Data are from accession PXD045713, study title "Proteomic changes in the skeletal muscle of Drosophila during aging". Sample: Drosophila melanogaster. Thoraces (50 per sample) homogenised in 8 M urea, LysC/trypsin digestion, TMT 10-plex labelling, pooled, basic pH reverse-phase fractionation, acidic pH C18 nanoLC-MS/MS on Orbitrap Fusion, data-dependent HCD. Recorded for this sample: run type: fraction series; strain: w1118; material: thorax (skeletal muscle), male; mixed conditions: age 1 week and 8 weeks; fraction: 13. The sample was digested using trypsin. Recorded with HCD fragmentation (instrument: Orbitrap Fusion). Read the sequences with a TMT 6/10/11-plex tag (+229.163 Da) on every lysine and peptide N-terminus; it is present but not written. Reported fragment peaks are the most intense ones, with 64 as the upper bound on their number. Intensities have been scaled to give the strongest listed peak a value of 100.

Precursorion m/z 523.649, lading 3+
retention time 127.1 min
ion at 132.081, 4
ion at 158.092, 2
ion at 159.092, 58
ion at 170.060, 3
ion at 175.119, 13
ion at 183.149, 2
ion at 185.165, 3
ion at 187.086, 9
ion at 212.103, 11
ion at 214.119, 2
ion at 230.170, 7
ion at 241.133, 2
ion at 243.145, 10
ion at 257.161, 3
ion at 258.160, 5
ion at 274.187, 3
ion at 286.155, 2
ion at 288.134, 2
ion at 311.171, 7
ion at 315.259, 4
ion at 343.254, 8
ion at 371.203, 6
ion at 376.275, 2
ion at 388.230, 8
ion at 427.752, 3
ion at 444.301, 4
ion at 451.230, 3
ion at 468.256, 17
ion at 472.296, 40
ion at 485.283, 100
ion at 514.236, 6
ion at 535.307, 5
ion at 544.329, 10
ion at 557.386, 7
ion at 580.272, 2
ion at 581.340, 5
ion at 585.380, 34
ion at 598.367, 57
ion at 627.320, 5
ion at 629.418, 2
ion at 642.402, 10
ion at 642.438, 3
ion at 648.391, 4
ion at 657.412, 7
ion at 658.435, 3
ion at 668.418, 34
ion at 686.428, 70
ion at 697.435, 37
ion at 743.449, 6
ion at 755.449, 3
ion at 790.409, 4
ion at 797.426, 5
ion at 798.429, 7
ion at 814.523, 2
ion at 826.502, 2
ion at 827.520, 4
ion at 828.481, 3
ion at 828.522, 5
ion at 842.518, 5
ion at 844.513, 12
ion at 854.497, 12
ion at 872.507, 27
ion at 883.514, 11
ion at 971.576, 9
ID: LELTWVLPNVR
Confidence: confident
Close rivals: none found
Intensity explained: 82%; Bonds covered: 10 of 10; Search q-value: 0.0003; From protein: RE02581p (Nrd1, Q5U158); Position in protein: 365-375; Organism: Drosophila melanogaster; Observed mass: 1567.925 Da
Peak identities: 158.092: y1-NH3; 159.092: imm. W; 175.119: y1; 212.103: PN internal; 214.119: NV internal; 230.170: cleaved tag; 243.145: y4²⁺; 257.161: y2-NH3; 258.160: WV-CO internal; 274.187: y2; 286.155: WV internal; 288.134: TW internal; 311.171: PNV internal; 315.259: a1; 343.254: b1; 371.203: y3-NH3; 388.230: y3; 444.301: a2; 468.256: y4-NH3; 472.296: b2; 485.283: y4; 557.386: a3; 581.340: y5-NH3; 585.380: b3; 598.367: y5; 658.435: a4; 668.418: b4-H2O; 686.428: b4; 697.435: y6; 844.513: a5; 854.497: b5-H2O; 872.507: b5; 883.514: y7; 971.576: b6